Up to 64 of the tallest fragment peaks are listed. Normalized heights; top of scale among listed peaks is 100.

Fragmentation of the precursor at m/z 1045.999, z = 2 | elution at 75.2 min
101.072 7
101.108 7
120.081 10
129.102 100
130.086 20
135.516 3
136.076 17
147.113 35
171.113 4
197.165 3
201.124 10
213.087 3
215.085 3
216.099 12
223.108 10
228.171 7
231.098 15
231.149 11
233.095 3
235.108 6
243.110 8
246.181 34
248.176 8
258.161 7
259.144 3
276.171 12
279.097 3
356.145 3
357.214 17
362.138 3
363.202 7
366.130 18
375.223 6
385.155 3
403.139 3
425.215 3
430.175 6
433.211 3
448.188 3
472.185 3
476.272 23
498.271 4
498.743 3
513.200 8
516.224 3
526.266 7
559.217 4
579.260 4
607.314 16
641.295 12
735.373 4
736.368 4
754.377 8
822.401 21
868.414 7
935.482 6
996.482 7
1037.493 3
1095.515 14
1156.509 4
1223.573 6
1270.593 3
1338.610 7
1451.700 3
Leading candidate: KFSYDLNQC[Carbamidomethyl]ISQMTEVK (0.99)
Modified residues: carbamidomethylation on C9 | Chemical formula: C90H143N23O30S2 | Intensity explained: 89% | Protein match: Golgi membrane protein 1 (Golm1, Q91XA2) | Precursor neutral mass: 2089.983 Da | Residues the ladder does not order: K1-F2
Matched peaks: 147.113 is y1; 246.181 is y2; 375.223 is y3; 476.272 is y4; 607.314 is y5; 735.373 is y6; 822.401 is y7; 935.482 is y8; 1095.515 is y9; 1223.573 is y10; 276.171 is b2; 363.202 is b3; 526.266 is b4; 641.295 is b5; 754.377 is b6; 868.414 is b7; 996.482 is b8; 498.743 is b8^2; 1156.509 is b9; 129.102 is y1-18; 130.086 is y1-17; 228.171 is y2-18; 357.214 is y3-18; 258.161 is b2-18; 259.144 is b2-17; 736.368 is b6-18; 1338.610 is b11-18; 101.108 is a1; 248.176 is a2; 498.271 is a4; 1037.493 is p-17^2; 201.124 is internal IS; 213.087 is internal TE-18; 215.085 is internal MT-18; 216.099 is internal SQ; 231.098 is internal TE; 233.095 is internal MT; 235.108 is internal FS; 243.110 is internal NQ; 279.097 is internal YD; 362.138 is internal MTE; 366.130 is internal SYD; 403.139 is internal NQC[Carbamidomethyl]; 448.188 is internal SQMT; 513.200 is internal FSYD; 516.224 is internal LNQC[Carbamidomethyl]; 101.072 is immonium Q; 120.081 is immonium F; 136.076 is immonium Y

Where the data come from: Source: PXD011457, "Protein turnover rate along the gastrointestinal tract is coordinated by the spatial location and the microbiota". organism=Mus musculus. Recorded for this sample: fraction: SAX fraction pH 3. Protease: trypsin. These are HCD spectra.